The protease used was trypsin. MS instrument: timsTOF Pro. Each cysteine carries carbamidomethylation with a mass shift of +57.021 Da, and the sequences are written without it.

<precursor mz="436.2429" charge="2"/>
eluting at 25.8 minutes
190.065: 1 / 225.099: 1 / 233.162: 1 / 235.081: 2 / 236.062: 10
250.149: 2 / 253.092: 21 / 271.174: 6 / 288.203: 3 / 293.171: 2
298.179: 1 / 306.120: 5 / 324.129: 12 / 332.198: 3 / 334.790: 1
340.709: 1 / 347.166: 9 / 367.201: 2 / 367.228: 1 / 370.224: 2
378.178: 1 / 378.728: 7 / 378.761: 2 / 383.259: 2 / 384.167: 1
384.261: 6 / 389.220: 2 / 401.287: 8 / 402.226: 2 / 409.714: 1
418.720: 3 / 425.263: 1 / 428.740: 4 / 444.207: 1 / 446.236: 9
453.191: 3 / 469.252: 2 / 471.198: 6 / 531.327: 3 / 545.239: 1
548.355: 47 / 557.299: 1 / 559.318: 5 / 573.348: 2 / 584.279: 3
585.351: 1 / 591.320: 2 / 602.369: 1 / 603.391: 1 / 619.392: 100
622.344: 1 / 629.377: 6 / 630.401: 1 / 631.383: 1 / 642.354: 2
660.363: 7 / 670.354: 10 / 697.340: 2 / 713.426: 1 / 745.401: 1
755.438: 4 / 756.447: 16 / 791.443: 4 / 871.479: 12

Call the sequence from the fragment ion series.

Taking the precursor at m/z 436.2429 with its charge of 2+, we get a neutral mass of 870.471 Da.

Reading from the C-terminal end, the y series starts at water plus a proton (19.018):
y2 288.203: +269.185 = a gap, perhaps L/I + R
y3 401.287: +113.084 = L/I
y4 548.355: +147.068 = F
y5 619.392: +71.037 = A
y6 756.447: +137.055 = H
The last y ion falls 115.03 short of MH+, which corresponds to D

The b ladder begins at 1.007 (a proton) and is read from the N-terminus:
b2 253.092: +252.085 = a gap, perhaps D + H
b3 324.129: +71.037 = A
b4 471.198: +147.069 = F
b5 584.279: +113.081 = L/I
Whole peptide (MH+, less water) minus the last b ion: 269.19 = a gap, perhaps L/I + R

Partial sequence: DHAFL[269.185 Da]. Read L as L or I.

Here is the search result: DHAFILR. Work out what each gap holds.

- LR: calculated 269.185, observed 269.185
The whole peptide comes to 870.471 Da, against 870.471 measured.

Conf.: firm, 99%
Peak identities:
288.203 y2
401.287 y3
548.355 y4
619.392 y5
756.447 y6
378.728 y6(2+)
253.092 b2
324.129 b3
471.198 b4
584.279 b5
271.174 y2-NH3
384.261 y3-NH3
531.327 y4-NH3
602.369 y5-NH3
235.081 b2-H2O
306.120 b3-H2O
453.191 b4-H2O
225.099 a2
871.479 p
332.198 internal AFI
469.252 internal HAFI